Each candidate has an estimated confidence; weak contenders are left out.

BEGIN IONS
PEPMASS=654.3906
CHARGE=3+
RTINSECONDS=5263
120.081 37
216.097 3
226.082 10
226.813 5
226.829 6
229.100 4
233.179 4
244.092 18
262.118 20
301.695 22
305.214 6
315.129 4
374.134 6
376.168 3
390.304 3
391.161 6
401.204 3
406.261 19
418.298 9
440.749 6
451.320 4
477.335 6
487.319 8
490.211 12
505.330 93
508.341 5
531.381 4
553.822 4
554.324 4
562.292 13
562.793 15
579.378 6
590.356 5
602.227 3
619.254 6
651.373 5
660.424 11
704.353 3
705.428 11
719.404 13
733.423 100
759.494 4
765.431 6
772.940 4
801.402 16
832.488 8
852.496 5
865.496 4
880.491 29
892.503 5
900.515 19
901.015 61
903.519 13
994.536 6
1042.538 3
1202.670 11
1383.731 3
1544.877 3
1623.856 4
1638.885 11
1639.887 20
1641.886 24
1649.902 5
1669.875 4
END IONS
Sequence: [TMTpro]-LIEVPVEYIAGK[TMTpro] with a sodium ion in place of a proton (+21.982 Da); the site is not settled
Probability correct: 0.40
Close rivals: none found
Identified fragments:
451.320 → y1
508.341 → y2
579.378 → y3
1202.670 → y8
651.373 → y9++
418.298 → b1
531.381 → b2
660.424 → b3
759.494 → b4
390.304 → a1
305.214 → intact tag

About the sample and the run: The digest was prepared with trypsin. The mass spectrometer used for acquisition was Orbitrap Fusion Lumos.